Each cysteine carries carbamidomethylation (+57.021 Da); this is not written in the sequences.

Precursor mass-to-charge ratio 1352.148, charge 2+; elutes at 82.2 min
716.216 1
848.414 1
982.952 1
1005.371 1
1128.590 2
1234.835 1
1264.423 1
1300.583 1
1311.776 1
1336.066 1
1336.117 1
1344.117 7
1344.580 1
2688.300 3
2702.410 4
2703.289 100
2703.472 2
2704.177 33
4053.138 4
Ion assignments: b9 848.41, y11 1300.58, precursor 2703.29
Plausible peptides:
#1 FGLEGSGTVQTNVLNTANTAYQDFR (confidence 60%)
Neutral mass: 2702.281 Da

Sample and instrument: The protease here was trypsin. The mass spectrometer was timsTOF Pro.